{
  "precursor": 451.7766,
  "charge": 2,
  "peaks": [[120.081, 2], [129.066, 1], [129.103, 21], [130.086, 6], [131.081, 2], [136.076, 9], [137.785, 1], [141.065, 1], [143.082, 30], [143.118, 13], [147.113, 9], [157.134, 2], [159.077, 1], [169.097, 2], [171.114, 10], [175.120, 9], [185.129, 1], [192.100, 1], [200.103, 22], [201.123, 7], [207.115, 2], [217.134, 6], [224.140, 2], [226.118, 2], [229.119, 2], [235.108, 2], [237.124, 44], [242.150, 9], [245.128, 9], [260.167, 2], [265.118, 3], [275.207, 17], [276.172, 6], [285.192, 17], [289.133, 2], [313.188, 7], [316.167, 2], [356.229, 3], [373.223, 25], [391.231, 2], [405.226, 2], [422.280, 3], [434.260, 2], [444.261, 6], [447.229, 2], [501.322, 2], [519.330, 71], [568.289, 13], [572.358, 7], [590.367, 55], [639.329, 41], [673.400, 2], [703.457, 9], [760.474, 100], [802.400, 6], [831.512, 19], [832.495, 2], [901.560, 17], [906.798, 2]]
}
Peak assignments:
y1+: 147.113
y2+: 275.207
y3+: 422.280
y4+: 519.330
y4++: 260.167
y5+: 590.367
y6+: 703.457
y7+: 760.474
y8+: 831.512
b2+: 143.082
b3+: 200.103
b4+: 313.188
y1-H2O+: 129.103
y1-NH3+: 130.086
y4-H2O+: 501.322
a4+: 285.192
AG internal: 129.066
GL-CO internal: 143.118
LA-CO internal: 157.134
AP internal: 169.097
GL internal: 171.114
LA internal: 185.129
PF-CO internal: 217.134
AGL internal: 242.150
PF internal: 245.128
FK internal: 276.172
APF internal: 316.167
PFK internal: 373.223
APFK internal: 444.261
immonium F: 120.081
Candidate peptides:
- AAGLAPFKK (0.99)
Modifications: none | Molecular formula: C43H71N11O10 | Mass error: +0.1 ppm | Observed mass: 901.539 Da | Specificity: one end was not made by the enzyme | Order taken from the database: none

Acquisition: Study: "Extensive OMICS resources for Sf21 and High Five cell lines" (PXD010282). Organisms in this study: Spodoptera frugiperda and Trichoplusia ni. The sample: strain: High Five; material: cells; extract: tryptic peptides, high pH reversed-phase prefractionated; method: MaxQuant Andromeda peak list, HCD FTMS. Digestion of the proteins employed trypsin. Fragment peaks have been charge-reduced to 1+ wherever their charge could be determined.